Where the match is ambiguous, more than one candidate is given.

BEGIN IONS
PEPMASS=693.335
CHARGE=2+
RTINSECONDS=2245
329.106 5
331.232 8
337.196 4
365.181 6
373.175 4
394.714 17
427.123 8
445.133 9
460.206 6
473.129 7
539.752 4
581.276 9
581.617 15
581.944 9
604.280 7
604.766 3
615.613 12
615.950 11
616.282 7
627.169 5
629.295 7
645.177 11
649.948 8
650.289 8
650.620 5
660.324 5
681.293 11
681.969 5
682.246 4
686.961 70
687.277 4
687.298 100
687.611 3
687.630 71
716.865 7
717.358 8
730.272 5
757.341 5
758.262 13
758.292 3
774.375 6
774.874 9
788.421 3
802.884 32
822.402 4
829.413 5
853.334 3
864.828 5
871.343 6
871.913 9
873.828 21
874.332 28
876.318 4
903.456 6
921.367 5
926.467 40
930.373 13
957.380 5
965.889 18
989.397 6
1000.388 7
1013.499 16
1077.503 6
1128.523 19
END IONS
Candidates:
1. GSIDSPSLTYSMK (highly likely, 90%)
PTMs: none
Elemental formula: C59H96N14O22S
Cleavages seen: 6 of 12
From protein: SCP2 domain-containing protein (NEF87_003518, A0ABY6HUN1)
Precursor neutral mass: 1384.655 Da
Annotated peaks:
365.18: y3
373.18: b4
460.21: b5
629.30: y5
829.41: y7
926.47: y8
1013.50: y9
1128.52: y10

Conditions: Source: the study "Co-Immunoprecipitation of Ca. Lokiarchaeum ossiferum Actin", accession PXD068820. Organism: Candidatus Lokiarchaeum ossiferum. Conditions of this sample: material: formaldehyde-crosslinked cell lysate; treatment: IgG beads (control); extract: immunoprecipitation, on-bead digest. Peptides were generated by digestion with trypsin. Source instrument: timsTOF HT.